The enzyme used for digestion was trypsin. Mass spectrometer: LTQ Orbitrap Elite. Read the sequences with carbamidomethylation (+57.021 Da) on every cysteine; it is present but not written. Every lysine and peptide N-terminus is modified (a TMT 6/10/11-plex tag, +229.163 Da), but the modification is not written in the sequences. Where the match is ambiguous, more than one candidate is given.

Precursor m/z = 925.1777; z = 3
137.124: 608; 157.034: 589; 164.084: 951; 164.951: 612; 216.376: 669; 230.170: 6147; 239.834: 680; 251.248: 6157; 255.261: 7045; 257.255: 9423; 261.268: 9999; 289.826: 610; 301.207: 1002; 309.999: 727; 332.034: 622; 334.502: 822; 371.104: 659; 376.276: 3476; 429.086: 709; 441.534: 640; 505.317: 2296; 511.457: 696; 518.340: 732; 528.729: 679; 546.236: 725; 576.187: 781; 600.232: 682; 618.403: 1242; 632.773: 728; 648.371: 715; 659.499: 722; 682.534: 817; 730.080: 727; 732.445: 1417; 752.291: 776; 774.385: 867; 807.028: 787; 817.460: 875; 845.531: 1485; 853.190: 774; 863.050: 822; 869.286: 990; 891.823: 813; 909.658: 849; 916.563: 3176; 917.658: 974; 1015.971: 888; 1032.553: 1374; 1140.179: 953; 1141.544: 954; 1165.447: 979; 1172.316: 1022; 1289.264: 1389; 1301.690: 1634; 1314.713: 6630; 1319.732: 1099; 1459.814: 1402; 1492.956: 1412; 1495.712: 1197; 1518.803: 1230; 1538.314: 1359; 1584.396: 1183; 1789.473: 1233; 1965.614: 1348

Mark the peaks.
- y10, 1314.713
- tag ion, 230.170
- y1, 376.276
- y6, 916.563
- y2, 505.317
- y5, 845.531
- y4, 732.445
- b9, 1459.814
- y3, 618.403
- b1, 301.207
- b5, 774.385

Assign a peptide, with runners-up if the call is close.
ANTEEKNTLPDADAINLEK, 99%

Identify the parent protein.
Thymosin beta (MGAL_10B004180, A0A8B6DGM4), residues 105 to 123.

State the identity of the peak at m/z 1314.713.
The peak at m/z 1314.713 comes from y10, that is, the last 10 residues (PDADAINLEK), charge 1+.